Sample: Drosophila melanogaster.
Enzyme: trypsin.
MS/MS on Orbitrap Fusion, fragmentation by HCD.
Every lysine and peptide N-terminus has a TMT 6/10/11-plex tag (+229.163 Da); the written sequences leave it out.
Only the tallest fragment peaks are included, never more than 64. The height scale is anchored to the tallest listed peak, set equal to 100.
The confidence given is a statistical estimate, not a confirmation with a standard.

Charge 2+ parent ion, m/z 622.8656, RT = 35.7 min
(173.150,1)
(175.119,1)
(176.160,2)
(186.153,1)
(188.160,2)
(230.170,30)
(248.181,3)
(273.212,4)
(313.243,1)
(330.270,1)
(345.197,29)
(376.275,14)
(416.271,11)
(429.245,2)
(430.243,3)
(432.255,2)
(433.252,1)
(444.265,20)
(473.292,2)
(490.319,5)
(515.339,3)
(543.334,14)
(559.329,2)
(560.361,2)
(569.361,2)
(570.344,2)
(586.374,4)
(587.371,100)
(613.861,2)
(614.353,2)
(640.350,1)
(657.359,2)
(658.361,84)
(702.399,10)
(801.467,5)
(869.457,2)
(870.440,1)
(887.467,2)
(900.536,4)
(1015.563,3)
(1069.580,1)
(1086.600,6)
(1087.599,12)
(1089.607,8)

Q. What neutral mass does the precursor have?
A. Mass (neutral) 1243.717 Da, computed as (m/z − 1.00728) × 2.

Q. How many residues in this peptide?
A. Residues: 7.

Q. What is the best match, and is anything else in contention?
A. DVVDPNK (0.99)

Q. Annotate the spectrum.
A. 230.170 tag ion; 345.197 b1; 376.275 y1; 416.271 a2; 444.265 b2; 473.292 y2-NH3; 490.319 y2; 515.339 a3; 543.334 b3; 569.361 y3-H2O; 570.344 y3-NH3; 587.371 y3; 613.861 p-H2O(2+); 614.353 p-NH3(2+); 640.350 b4-H2O; 658.361 b4; 702.399 y4; 801.467 y5; 869.457 b6; 900.536 y6

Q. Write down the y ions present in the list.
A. y1, y2, y3, y4, y5 and y6.

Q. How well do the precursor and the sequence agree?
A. Error -0.9 ppm vs. calculated m/z 622.8662.

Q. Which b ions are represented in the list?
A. b1, b2, b3, b4 and b6.